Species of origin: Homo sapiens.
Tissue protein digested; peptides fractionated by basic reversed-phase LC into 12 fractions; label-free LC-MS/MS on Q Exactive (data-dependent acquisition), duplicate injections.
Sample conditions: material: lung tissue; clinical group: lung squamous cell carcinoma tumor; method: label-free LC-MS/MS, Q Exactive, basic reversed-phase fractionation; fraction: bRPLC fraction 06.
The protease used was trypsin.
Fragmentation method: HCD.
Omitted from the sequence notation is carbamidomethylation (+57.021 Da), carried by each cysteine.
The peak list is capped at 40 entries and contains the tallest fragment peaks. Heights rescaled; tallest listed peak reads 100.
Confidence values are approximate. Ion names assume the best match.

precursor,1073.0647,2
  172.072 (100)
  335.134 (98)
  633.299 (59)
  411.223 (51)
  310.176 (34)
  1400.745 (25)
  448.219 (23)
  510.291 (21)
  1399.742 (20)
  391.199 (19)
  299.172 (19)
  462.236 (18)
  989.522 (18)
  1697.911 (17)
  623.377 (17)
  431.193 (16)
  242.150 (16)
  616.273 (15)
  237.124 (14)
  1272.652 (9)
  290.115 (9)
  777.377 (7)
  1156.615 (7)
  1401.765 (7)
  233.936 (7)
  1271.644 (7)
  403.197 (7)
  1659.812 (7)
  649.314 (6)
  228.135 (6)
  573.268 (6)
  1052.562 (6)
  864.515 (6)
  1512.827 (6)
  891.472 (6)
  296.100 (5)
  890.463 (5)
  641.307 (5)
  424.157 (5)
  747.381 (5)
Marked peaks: y2 = 310.176 | y3 = 411.223 | y4 = 510.291 | y5 = 623.377 | y7 = 864.515 | y9 = 1156.615 | y10 = 1271.644 | y11 = 1399.742 | y12 = 1512.827 | y14 = 1697.911 | b1 = 172.072 | b2 = 335.134 | b3 = 448.219 | b5 = 633.299 | b10²⁺ = 641.307 | b3-NH3 = 431.193 | b5-NH3 = 616.273 | internal IN = 228.135 | internal LQ = 242.150 | internal INA = 299.172 | internal YIN = 391.199 | internal YINA = 462.236 | y10+i = 1272.652 | y11+i = 1400.745
Interpretation: [+43.0058]-QYINAIKDYELQLVTYK
Conf.: near certain, 99%
Monoisotopic mass: 2144.1154 Da | Mass error: -0.2 ppm | Matched intensity: 84% | Taxon: Homo sapiens | Neutral mass: 2144.115 Da